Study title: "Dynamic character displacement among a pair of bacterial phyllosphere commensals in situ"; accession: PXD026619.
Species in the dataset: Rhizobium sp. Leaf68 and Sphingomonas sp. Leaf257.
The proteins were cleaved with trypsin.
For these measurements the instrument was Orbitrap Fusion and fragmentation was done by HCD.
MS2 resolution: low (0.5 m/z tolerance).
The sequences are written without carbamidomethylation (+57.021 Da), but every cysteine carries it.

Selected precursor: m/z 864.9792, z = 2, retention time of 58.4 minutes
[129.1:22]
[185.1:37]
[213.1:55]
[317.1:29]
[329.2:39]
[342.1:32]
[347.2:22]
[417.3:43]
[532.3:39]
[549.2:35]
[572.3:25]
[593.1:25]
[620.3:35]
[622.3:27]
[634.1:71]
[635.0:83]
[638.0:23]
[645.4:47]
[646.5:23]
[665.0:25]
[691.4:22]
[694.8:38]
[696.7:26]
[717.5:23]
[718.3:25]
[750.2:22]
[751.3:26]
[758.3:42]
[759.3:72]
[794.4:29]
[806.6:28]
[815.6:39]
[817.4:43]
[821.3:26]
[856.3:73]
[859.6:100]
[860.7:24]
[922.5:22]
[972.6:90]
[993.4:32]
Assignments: 417.3 (y3); 532.3 (y4); 645.4 (y5); 758.3 (y6); 859.6 (y7); 972.6 (y8); 759.3 (y13++); 815.6 (y14++); 213.1 (b2); 342.1 (b3); 572.3 (b5); 750.2 (y13-H2O++); 806.6 (y14-H2O++); 185.1 (a2); 856.3 (p-H2O++); 646.5 (y5 iso1); 860.7 (y7 iso1)
Top hit: VLETEGKLTLLDQNR (high)
PTMs: none
Precursor error: +1.2 ppm
Matched intensity: 51%
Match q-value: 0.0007
Neutral mass: 1727.944 Da